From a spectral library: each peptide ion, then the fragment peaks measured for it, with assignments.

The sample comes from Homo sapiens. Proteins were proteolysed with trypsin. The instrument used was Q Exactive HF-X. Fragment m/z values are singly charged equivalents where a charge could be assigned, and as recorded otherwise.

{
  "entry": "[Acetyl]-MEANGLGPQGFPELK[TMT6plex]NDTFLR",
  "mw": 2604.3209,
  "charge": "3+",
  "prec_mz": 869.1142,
  "MZ": [101.071, 102.055, 104.053, 110.071, 115.087, 120.081, 133.043, 136.076, 146.064, 155.082, 167.082, 172.072, 173.150, 174.059, 175.119, 183.077, 185.092, 186.088, 217.134, 219.150, 226.119, 230.171, 243.109, 245.129, 283.141, 297.120, 303.102, 311.172, 313.244, 314.151, 317.203, 332.161, 372.151, 374.139, 376.276, 392.198, 404.235, 422.204, 475.309, 503.304, 505.319, 536.321, 545.204, 562.341, 604.335, 617.346, 634.373, 686.368, 709.410, 749.383, 777.378, 808.479, 993.507, 1021.500, 1461.830, 1608.901, 1665.919, 1776.957, 1891.033, 1898.955, 1926.950, 1948.054, 2062.018, 2090.013],
  "I": [7, 18, 7, 6, 7, 62, 12, 9, 17, 9, 6, 8, 6, 32, 20, 7, 6, 6, 43, 12, 12, 100, 9, 29, 12, 8, 41, 8, 7, 7, 7, 8, 6, 15, 37, 13, 14, 6, 7, 25, 19, 26, 36, 72, 6, 36, 13, 20, 59, 21, 55, 13, 5, 8, 55, 6, 18, 6, 14, 10, 22, 18, 10, 13],
  "label": ["Imm-Q", "Imm-E", "Imm-M", "", "", "Imm-F", "", "", "a1", "", "", "", "", "b1", "y1", "", "", "", "", "", "", "cleaved tag", "int(ANG)", "", "int(GPQ)", "", "b2", "", "", "", "", "", "int(EANG)", "b3", "", "", "", "", "", "", "", "y4", "b5", "", "", "", "", "", "", "", "", "", "", "", "y10", "y11", "y12", "y13-NH3", "y14", "", "", "y15", "", ""]
}
Posterior probability: 99%